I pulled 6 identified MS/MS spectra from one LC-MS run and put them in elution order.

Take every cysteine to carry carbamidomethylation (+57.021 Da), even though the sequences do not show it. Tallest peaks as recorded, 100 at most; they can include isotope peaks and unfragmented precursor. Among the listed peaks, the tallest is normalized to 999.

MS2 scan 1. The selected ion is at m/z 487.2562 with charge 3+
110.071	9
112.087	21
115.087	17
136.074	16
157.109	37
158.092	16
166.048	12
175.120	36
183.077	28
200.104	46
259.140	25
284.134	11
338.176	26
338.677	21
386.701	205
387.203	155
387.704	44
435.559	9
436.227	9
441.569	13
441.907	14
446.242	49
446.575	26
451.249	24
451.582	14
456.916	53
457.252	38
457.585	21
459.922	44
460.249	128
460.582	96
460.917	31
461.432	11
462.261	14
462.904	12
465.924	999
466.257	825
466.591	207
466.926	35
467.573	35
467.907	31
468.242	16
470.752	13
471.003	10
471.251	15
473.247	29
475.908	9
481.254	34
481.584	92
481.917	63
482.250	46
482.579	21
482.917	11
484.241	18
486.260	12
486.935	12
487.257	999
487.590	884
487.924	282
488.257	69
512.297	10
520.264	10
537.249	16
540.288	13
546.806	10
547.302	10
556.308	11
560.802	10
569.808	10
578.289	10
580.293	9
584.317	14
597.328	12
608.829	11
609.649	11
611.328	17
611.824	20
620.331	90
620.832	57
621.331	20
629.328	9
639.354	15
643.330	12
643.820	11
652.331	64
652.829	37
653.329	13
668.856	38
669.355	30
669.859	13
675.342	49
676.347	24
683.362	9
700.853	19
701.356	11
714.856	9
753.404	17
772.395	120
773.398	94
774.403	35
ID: RPAQSVNR(+14.02)GGM(+15.99)TR (fairly high)
Explained peaks: immonium R-NH3 at 112.09, y1-H2O at 157.11, y1-NH3 at 158.09, y1 at 175.12, y2-NH3 at 259.14, b4-NH3 at 436.23, b8++ at 462.26, precursor-CH4SO+++ at 465.92, precursor-CH4SO+++ M+1 at 466.26, precursor-CH4SO+++ M+2 at 466.59, precursor-CH4SO+++ M+3 at 466.93, y5-CH4SO at 473.25, precursor-H2O+++ at 481.25, precursor-NH3+++ at 481.58, precursor-NH3+++ M+1 at 481.92, precursor-NH3+++ M+2 at 482.25, precursor+++ at 487.26, precursor+++ M+1 at 487.59, precursor+++ M+2 at 487.92, precursor+++ M+3 at 488.26, a5 at 512.30, y5 at 537.25, b5 at 540.29, y12-CH4SO++ at 620.33, y12-CH4SO++ M+1 at 620.83, y12-CH4SO++ M+2 at 621.33, b6 at 639.35, b12++ at 643.33, y12-NH3++ at 643.82, y12++ at 652.33, y12++ M+1 at 652.83, y12++ M+2 at 653.33, b7 at 753.40

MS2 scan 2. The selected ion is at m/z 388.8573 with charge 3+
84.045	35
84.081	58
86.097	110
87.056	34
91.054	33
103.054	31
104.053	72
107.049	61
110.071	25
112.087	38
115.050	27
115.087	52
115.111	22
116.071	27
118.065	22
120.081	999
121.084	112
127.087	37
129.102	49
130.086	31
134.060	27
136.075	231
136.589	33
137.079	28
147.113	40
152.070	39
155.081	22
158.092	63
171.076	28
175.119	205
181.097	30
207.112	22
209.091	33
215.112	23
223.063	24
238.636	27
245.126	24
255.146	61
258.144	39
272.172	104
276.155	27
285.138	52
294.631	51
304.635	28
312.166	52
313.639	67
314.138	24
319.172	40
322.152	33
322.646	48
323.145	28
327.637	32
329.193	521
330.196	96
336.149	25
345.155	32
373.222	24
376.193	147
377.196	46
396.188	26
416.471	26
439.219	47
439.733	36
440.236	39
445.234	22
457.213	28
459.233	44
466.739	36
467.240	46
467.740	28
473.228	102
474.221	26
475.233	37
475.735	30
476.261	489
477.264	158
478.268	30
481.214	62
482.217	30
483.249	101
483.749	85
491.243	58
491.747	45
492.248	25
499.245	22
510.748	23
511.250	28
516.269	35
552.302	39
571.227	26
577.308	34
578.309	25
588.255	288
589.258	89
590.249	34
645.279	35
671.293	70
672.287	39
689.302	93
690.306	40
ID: MR(+14.02)GNDTFGPR (high)
Explained peaks: immonium N at 87.06, immonium M at 104.05, immonium R-NH3 at 112.09, immonium F at 120.08, immonium F M+1 at 121.08, internal GP-CO at 127.09, y2++ at 136.59, internal GP at 155.08, y1-NH3 at 158.09, y1 at 175.12, y4++ at 238.64, y2-NH3 at 255.15, y2 at 272.17, b2-NH3 at 285.14, b5++ at 294.63, y3-NH3 at 312.17, y3 at 329.19, y3 M+1 at 330.20, b6-H2O++ at 336.15, b6++ at 345.16, a4 at 445.23, internal R(+14.02)GND at 457.21, y4-NH3 at 459.23, b4 at 473.23, y4 at 476.26, y4 M+1 at 477.26, y4 M+2 at 478.27, b5-NH3 at 571.23, y5 at 577.31, y5 M+1 at 578.31, b5 at 588.26, b5 M+1 at 589.26, b6-H2O at 671.29, b6 at 689.30, b6 M+1 at 690.31

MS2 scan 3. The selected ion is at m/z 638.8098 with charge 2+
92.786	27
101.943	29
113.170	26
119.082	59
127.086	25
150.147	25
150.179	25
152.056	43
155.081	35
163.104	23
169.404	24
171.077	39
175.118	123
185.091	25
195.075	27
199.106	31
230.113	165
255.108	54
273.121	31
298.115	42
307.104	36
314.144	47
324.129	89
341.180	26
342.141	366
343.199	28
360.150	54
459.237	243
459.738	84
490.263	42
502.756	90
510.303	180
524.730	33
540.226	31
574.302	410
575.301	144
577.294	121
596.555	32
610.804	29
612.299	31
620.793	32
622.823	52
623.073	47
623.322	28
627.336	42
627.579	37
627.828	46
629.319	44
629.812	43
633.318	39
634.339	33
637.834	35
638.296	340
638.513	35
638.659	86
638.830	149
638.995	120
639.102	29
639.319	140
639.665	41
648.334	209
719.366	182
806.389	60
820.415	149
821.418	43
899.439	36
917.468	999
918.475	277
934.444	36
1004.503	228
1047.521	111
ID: GGGTSPTAASSLDR (high)
Explained peaks: y1 at 175.12, internal SP at 185.09, internal PT at 199.11, internal AAS at 230.11, b4-H2O at 255.11, b4 at 273.12, internal PTAA at 341.18, b5-H2O at 342.14, b5 at 360.15, y9++ at 459.24, y9++ M+1 at 459.74, y4 at 490.26, y10++ at 502.76, y5 at 577.29, precursor-H2O++ at 629.81, y6 at 648.33, y7 at 719.37, y8 at 820.42, y8 M+1 at 821.42, y9 at 917.47, y9 M+1 at 918.48, y10 at 1004.50

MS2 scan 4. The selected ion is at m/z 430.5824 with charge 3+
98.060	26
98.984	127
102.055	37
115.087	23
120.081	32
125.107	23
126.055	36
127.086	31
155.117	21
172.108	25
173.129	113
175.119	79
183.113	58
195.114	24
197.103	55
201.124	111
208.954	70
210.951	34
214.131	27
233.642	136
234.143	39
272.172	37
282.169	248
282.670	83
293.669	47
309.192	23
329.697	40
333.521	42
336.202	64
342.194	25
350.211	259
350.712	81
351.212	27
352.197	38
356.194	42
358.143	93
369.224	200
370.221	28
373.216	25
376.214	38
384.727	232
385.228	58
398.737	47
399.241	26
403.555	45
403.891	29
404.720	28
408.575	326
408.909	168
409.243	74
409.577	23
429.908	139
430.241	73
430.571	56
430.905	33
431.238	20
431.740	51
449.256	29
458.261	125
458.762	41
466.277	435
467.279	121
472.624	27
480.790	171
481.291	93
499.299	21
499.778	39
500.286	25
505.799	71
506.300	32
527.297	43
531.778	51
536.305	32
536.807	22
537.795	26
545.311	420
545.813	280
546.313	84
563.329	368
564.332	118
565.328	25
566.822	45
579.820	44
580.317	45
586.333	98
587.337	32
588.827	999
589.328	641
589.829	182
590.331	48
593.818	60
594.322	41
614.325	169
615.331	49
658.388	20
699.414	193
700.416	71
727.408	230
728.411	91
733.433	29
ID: LSEGR(+14.02)GLPPPPR (high)
Explained peaks: immonium E at 102.06, a2 at 173.13, y1 at 175.12, b2-H2O at 183.11, internal PP at 195.11, b2 at 201.12, y4++ at 233.64, y4++ M+1 at 234.14, y2 at 272.17, y5++ at 282.17, y5++ M+1 at 282.67, y3-H2O at 351.21, y3-NH3 at 352.20, y3 at 369.22, y4 at 466.28, y4 M+1 at 467.28, y9++ at 480.79, y9++ M+1 at 481.29, y10-H2O++ at 536.31, y10-H2O++ M+1 at 536.81, y10++ at 545.31, y10++ M+1 at 545.81, y10++ M+2 at 546.31, y5 at 563.33, y5 M+1 at 564.33, y11-H2O++ at 579.82, y11-NH3++ at 580.32, a6 at 586.33, a6 M+1 at 587.34, y11++ at 588.83, y11++ M+1 at 589.33, y11++ M+2 at 589.83, y11++ M+3 at 590.33, b6 at 614.33, b6 M+1 at 615.33, a7 at 699.41, a7 M+1 at 700.42, b7 at 727.41, b7 M+1 at 728.41, y7 at 733.43

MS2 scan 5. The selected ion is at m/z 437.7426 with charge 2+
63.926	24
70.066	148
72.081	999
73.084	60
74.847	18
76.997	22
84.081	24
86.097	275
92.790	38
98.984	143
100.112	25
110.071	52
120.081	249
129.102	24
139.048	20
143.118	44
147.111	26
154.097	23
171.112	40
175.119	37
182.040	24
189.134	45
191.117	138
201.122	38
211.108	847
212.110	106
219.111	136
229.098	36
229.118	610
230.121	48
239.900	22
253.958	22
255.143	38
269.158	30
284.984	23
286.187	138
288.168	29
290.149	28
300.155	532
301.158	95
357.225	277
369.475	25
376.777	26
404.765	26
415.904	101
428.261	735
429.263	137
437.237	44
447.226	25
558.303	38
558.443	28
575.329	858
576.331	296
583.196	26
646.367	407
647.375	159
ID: (+42.01)-SVAFAAPR(+14.02) (high)
Explained peaks: immonium P at 70.07, immonium V at 72.08, immonium V M+1 at 73.08, immonium F at 120.08, internal VA-CO at 143.12, internal VA at 171.11, y1 at 189.13, internal AF-CO at 191.12, a2 at 201.12, b2-H2O at 211.11, b2-H2O M+1 at 212.11, internal AF at 219.11, b2 at 229.12, b2 M+1 at 230.12, y2-NH3 at 269.16, y2 at 286.19, y5++ at 288.17, internal AFA at 290.15, b3 at 300.16, b3 M+1 at 301.16, y3 at 357.23, y4 at 428.26, y4 M+1 at 429.26, b4 at 447.23, y5-NH3 at 558.30, y5 at 575.33, y5 M+1 at 576.33, y6 at 646.37, y6 M+1 at 647.38

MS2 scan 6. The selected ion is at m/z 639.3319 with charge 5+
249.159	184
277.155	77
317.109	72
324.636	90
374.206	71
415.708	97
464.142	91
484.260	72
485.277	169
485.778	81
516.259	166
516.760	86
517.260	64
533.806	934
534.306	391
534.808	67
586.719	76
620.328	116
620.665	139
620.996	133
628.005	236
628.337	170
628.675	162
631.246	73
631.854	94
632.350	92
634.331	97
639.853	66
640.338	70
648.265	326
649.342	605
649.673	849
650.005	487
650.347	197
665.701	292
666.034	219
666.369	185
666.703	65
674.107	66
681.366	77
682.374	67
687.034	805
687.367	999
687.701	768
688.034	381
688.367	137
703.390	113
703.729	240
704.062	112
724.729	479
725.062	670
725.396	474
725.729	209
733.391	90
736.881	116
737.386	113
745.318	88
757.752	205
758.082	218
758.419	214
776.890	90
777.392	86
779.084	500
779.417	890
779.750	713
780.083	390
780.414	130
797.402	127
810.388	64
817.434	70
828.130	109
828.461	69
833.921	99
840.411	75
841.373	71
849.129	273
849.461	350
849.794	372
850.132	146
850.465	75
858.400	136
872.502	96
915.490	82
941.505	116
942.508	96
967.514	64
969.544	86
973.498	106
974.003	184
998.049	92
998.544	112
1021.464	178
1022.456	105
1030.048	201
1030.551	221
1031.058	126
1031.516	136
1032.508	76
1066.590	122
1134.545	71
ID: ALNSDM(+15.99)PLYILSSSQGR(+14.02)GLKPHYAQLM(+15.99)R (fairly high); alternatively ALNSDM(+15.99)PLYILSSSQGRGLK(+14.02)PHYAQLM(+15.99)R (very low)
Too few site-determining ions to place the modification firmly.
Explained peaks (best match): internal NSD at 317.11, internal PLY at 374.21, internal NSDM(+15.99) at 464.14, y8-CH4SO++ at 484.26, y8++ at 516.26, y8++ M+1 at 516.76, y8++ M+2 at 517.26, y16+++ at 620.33, y16+++ M+1 at 620.67, y16+++ M+2 at 621.00, b6-NH3 at 631.25, y5 at 634.33, b6 at 648.27, y17+++ at 649.34, y17+++ M+1 at 649.67, y17+++ M+2 at 650.01, y18+++ at 687.03, y18+++ M+1 at 687.37, y18+++ M+2 at 687.70, y18+++ M+3 at 688.03, y19+++ at 724.73, y19+++ M+1 at 725.06, y19+++ M+2 at 725.40, y19+++ M+3 at 725.73, b7 at 745.32, y20+++ at 779.08, y20+++ M+1 at 779.42, y20+++ M+2 at 779.75, y20+++ M+3 at 780.08, y6 at 797.40, b8-NH3 at 841.37, y22+++ at 849.13, y22+++ M+1 at 849.46, y22+++ M+2 at 849.79, y22+++ M+3 at 850.13, b8 at 858.40, y17-CH4SO++ at 941.51, y8-CH4SO at 967.51, y17++ at 973.50, y17++ M+1 at 974.00, y18-CH4SO++ at 998.05, y18-CH4SO++ M+1 at 998.54, b9 at 1021.46, y18++ at 1030.05, y18++ M+1 at 1030.55, y18++ M+2 at 1031.06, y8 at 1031.52, b10 at 1134.55

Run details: This one is from Homo sapiens. The study asks how inhibiting Type I protein arginine methyltransferases with GSK3368712 changes arginine methylation in cancer cell lines. Cells were treated with DMSO, GSK3368712, the PRMT5 inhibitor GSK3203591 or both for 4 days. Methylated peptides were enriched with antibodies against monomethyl, asymmetric dimethyl and symmetric dimethyl arginine. Protease used: trypsin. Dissociation method: HCD.